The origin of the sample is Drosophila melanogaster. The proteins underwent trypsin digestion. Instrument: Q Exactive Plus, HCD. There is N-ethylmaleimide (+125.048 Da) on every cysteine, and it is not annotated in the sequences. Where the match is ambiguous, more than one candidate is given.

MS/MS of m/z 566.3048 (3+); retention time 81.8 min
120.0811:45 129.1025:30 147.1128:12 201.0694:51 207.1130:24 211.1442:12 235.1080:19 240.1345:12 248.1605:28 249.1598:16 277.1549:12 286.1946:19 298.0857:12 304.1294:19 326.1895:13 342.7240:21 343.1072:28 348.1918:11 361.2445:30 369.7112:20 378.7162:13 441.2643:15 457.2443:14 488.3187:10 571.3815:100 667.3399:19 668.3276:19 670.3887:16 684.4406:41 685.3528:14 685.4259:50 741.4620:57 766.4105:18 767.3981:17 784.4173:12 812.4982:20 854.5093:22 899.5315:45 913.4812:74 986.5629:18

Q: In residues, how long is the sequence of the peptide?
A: 14 residues long.

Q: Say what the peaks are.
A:
147.1128,y_1
248.1605,y_2
361.2445,y_3
571.3815,y_5
286.1946,y_5^2
685.4259,y_6
913.4812,y_7
457.2443,y_7^2
685.3528,b_6
784.4173,b_7
129.1025,y_1-18
240.1345,b_2-17
120.0811,b_2-18^2
667.3399,b_6-18
668.3276,b_6-17
766.4105,b_7-18
767.3981,b_7-17
211.1442,PI internal
343.1072,CN internal

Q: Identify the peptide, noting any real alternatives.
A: QKELEGVCNPIITK (99%)

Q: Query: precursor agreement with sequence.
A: Calculated m/z: 566.3028; error: +3.5 ppm.

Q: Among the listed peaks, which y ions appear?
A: y1, y2, y3, y5, y6 and y7.

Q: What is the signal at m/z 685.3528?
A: The annotation at m/z 685.3528 is b_6, which stands for the first 6 residues (QKELEG), charge 1+.

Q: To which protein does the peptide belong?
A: Heat shock 70 kDa protein cognate 4 (Hsc70-4, P11147), residues 596 to 609.